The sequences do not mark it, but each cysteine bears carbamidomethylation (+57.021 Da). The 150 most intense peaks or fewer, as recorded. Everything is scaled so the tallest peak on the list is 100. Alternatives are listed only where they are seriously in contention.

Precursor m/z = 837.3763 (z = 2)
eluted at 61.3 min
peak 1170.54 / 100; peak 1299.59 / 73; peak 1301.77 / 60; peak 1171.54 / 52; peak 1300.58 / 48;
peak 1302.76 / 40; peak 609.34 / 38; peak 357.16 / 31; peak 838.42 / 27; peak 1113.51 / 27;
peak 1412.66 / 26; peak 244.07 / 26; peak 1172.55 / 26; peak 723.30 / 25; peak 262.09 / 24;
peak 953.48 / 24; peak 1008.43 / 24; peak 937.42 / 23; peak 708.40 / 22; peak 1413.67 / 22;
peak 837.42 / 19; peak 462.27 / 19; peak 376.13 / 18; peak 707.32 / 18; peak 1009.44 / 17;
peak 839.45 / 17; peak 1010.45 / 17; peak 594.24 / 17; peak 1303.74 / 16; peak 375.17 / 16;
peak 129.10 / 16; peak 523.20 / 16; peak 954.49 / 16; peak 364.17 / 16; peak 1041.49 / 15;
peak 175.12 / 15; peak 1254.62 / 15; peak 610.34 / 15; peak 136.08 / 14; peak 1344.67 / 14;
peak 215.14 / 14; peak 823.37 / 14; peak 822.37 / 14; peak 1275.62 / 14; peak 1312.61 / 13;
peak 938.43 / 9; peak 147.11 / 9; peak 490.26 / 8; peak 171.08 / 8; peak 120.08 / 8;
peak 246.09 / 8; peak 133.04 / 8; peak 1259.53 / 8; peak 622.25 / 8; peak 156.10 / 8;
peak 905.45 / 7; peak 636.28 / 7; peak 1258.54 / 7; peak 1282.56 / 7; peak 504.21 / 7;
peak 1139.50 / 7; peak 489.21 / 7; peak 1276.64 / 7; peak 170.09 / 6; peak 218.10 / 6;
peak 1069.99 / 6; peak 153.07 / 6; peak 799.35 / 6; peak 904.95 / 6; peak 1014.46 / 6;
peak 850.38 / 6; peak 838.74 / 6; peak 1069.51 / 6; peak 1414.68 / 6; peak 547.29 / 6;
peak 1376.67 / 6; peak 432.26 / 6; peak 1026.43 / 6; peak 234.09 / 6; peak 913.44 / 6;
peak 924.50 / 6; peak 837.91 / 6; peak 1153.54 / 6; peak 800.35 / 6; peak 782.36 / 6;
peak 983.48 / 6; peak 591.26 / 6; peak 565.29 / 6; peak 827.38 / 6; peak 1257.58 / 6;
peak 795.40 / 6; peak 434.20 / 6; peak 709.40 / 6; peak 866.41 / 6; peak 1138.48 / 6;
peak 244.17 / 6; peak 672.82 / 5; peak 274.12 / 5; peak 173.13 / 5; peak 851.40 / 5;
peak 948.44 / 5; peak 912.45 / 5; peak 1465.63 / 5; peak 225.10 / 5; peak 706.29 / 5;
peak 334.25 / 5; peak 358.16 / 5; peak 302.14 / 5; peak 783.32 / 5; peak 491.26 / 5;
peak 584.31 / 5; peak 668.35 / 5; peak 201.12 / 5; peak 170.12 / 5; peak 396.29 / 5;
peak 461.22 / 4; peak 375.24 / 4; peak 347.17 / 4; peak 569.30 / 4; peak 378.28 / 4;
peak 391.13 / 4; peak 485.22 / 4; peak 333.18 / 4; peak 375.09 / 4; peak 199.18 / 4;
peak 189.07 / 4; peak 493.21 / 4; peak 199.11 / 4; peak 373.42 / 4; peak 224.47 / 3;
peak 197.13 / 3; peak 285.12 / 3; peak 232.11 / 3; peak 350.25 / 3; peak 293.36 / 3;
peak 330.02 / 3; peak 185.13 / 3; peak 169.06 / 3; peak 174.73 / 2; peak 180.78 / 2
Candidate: CTIEGCNMVFSSLR (confidence 99%)
Formula: C68H112N20O23S3
Calculated mass: 1672.7371 Da
Intensity explained: 40%
Ion assignments: 120.08 is Imm-F | 133.04 is a1 | 173.13 is internal SL-CO | 175.12 is y1 | 197.13 is internal TI-H2O | 201.12 is internal SL | 215.14 is internal TI | 234.09 is a2 | 244.07 is b2-H2O | 262.09 is b2 | 347.17 is a3 | 357.16 is b3-H2O | 358.16 is b3-H2O iso1 | 375.17 is b3 | 375.24 is y3 | 462.27 is y4 | 504.21 is b4 | 609.34 is y5 | 610.34 is y5 iso1 | 708.40 is y6 | 709.40 is y6 iso1 | 839.45 is y7 | 953.48 is y8 | 954.49 is y8 iso1 | 1113.51 is y9 | 1153.54 is y10-NH3 | 1170.54 is y10 | 1171.54 is y10 iso1 | 1282.56 is y11-NH3 | 1299.59 is y11 | 1412.66 is y12 | 1413.67 is y12 iso1 | 1414.68 is y12 iso2
Probable second peptide in the scan: NMVDPKDIDDDLEGEVTEECGK, charge 3, m/z 836.70; its peaks: 147.11 is y1 | 246.09 is b2 | 364.17 is y3 | 493.21 is y4 | 622.25 is y5 | 723.30 is y6 | 822.37 is y7 | 913.44 is b8 | 1008.43 is y9

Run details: Biological source: Homo sapiens. Sample conditions: strain: U2OS; treatment: hydroxyurea; time: 2 h; extract: His10-SUMO-2 conjugate purification (denaturing). The proteins were cleaved with trypsin. Spectra were acquired by HCD fragmentation.